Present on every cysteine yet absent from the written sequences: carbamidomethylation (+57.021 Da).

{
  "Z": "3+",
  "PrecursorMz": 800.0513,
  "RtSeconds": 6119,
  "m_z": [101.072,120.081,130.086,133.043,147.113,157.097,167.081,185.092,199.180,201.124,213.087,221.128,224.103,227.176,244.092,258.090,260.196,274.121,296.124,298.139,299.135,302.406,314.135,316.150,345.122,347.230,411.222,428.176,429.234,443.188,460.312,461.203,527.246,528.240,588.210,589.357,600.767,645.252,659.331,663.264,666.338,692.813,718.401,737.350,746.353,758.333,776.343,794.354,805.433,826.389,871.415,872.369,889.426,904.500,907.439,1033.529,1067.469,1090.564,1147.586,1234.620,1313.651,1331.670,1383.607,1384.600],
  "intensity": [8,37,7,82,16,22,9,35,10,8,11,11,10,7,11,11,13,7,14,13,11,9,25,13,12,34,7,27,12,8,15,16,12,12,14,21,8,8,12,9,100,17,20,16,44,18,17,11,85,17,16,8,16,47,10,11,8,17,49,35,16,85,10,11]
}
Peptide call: ETTFN[Deamidated]SLLCPSGGEVSEELSLK - 0.95
Mass error: +2.6 ppm; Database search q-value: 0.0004; Protein's organism: Homo sapiens
Identified fragments: 120.081 [imm. F], 130.086 [y1-NH3], 133.043 [imm. C(cam)], 147.113 [y1], 157.097 [internal PS-CO], 167.081 [internal PS-H2O], 185.092 [internal PS], 199.180 [internal LL-CO], 201.124 [internal SL], 213.087 [b2-H2O], 227.176 [internal LL], 244.092 [internal GGE], 258.090 [internal CP], 260.196 [y2], 274.121 [internal LC], 298.139 [internal N[Deamidated]SL-H2O], 299.135 [internal PSGG], 314.135 [b3-H2O], 316.150 [internal N[Deamidated]SL], 345.122 [internal CPS], 347.230 [y3], 428.176 [internal PSGGE], 429.234 [internal N[Deamidated]SLL], 460.312 [y4], 461.203 [b4-H2O], 527.246 [internal PSGGEV], 589.357 [y5], 663.264 [b6-H2O], 666.338 [y13(2+)], 718.401 [y6], 737.350 [y14-H2O(2+)], 746.353 [y14(2+)], 776.343 [b7-H2O], 794.354 [b7], 805.433 [y7], 889.426 [b8-H2O], 904.500 [y8], 907.439 [b8], 1033.529 [y9], 1067.469 [b9], 1090.564 [y10], 1147.586 [y11], 1234.620 [y12], 1313.651 [y13-H2O], 1331.670 [y13]

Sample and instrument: Taxon: Homo sapiens. Conditions of this sample: material: synovial fluid; clinical group: knee osteoarthritis. Peptides were produced with trypsin as the protease. Spectra were acquired by HCD fragmentation; the instrument was Q Exactive HF-X.